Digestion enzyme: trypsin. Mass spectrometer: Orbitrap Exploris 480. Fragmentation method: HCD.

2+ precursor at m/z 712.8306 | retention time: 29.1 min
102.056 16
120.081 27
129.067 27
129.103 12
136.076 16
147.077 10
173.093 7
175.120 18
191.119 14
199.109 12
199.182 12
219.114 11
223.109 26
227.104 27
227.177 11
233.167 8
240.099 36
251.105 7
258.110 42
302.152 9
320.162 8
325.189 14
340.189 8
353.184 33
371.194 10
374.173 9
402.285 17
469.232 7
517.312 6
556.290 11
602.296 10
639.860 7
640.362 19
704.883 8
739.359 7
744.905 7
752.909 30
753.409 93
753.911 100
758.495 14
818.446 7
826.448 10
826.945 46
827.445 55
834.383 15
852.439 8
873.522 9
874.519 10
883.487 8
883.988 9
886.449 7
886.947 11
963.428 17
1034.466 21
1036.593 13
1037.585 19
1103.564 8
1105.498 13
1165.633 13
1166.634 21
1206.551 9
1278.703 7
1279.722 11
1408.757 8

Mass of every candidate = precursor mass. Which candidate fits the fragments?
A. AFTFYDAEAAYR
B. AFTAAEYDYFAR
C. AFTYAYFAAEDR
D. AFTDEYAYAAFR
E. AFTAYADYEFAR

(B)
Looking at matched b and y ions, we get 5 for A, 9 for B, 5 for C, 5 for D and 6 for E.

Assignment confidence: 99%
Peaks accounted for: 102.056: E immonium; 120.081: F immonium; 136.076: Y immonium; 175.120: y1+; 191.119: a2+; 219.114: b2+; 302.152: b3-H2O+; 320.162: b3+; 556.290: y4+; 834.383: y6+; 963.428: y7+; 1034.466: y8+; 1105.498: y9+; 1206.551: y10+
Probably mixed in: EQIIFPEIEYDKIDKVR/3 at m/z 712.39, with 258.110: b2+; 371.194: b3+; 402.285: y3+; 517.312: y4+; 758.495: y6+; 873.522: y7+; 1165.633: y9+